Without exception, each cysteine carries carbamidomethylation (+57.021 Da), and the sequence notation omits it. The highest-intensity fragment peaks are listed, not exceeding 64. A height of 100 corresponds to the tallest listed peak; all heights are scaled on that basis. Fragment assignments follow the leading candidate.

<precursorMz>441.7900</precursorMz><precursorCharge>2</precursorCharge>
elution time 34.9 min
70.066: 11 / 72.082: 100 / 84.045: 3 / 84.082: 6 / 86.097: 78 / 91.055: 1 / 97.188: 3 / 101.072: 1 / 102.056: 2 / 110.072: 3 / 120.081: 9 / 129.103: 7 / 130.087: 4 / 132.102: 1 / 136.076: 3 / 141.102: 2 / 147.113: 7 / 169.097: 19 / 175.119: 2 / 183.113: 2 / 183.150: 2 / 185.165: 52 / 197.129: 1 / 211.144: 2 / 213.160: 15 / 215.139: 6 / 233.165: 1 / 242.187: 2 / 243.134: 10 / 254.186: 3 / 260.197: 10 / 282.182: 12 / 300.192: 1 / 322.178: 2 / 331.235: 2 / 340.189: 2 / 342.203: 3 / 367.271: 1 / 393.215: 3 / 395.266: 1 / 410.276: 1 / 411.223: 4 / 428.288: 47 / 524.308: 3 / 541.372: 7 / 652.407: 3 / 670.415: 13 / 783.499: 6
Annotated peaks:
  72.082 V immonium
  86.097 L/I immonium
  185.165 a2
  428.288 y4
  169.097 int. PA
  213.160 b2
  670.415 y6
  282.182 int. LPA
  70.066 P immonium
  260.197 y2
  243.134 int. LE
  147.113 y1
  129.103 y1-18
  541.372 y5
  783.499 y7
  84.082 K-17 immonium
  215.139 int. LE-28
  411.223 int. ELPA
  130.087 y1-17
  84.045 E-18 immonium
  342.203 b3
  652.407 y6-18
  102.056 E immonium
  141.102 int. PA-28
  211.144 int. LP
  331.235 y3
  322.178 int. ELP-18
  242.187 y2-18
  340.189 int. ELP
  183.150 int. LP-28
  410.276 y4-18
  395.266 int. LPAI
What it could be:
1. VLELPAIK: fair
2. VLEIPAIK: speculative
The I/L forms fit the peaks equally well.

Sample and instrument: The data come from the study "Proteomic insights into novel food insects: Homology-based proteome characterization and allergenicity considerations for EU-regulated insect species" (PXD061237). Dried whole insects milled to powder; heterogeneous phase digestion with trypsin after TCEP reduction and IAA alkylation; nano-HPLC C18 (short 12 min or long 92 min gradient), Q Exactive DDA top 10. Experimental condition: material: dried whole insect powder. Protein cleavage by trypsin. Instrument of acquisition: Q Exactive HF.